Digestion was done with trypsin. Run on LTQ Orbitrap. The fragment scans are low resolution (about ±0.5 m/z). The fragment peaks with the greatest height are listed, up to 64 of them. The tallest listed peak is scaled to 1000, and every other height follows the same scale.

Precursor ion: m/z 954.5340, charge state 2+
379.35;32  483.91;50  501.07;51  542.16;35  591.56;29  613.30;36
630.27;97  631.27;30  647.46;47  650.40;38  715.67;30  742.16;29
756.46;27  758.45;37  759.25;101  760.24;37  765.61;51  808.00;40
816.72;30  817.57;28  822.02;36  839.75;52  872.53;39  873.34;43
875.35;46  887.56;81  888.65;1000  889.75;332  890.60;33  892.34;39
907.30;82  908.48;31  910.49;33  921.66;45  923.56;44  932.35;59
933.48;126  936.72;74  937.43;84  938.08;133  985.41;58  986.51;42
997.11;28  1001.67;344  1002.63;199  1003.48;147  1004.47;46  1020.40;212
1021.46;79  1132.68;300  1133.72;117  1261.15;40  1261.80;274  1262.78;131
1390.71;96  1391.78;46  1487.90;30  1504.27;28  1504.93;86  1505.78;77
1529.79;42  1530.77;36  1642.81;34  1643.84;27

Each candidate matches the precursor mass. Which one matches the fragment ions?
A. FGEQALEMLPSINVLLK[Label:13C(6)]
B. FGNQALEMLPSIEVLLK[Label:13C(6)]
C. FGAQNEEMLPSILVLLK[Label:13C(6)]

Choice C, FGAQNEEMLPSILVLLK[Label:13C(6)]. In terms of matched b and y ions, the counts are 7 for A, 8 for B and 16 for C.

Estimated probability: 99%
Assigned peaks:
| m/z | ion |
|---|---|
| 888.65 | y8 |
| 1001.67 | y9 |
| 889.75 | y8+i |
| 1132.68 | y10 |
| 1261.80 | y11 |
| 1020.40 | b9 |
| 1002.63 | y9+i |
| 1262.78 | y11+i |
| 1133.72 | y10+i |
| 759.25 | b7-17 |
| 630.27 | b6-17 |
| 1390.71 | y12 |
| 1504.93 | y13 |
| 907.30 | b8 |
| 1021.46 | b9+i |
| 1505.78 | y13+i |
| 1391.78 | y12+i |
| 1529.79 | b14 |
| 760.24 | b7-17+i |
| 1530.77 | b14+i |
| 1642.81 | b15 |
| 379.35 | y3 |
| 908.48 | b8+i |
| 631.27 | b6-17+i |
| 1487.90 | y13-17 |
| 591.56 | y5 |
| 1643.84 | b15+i |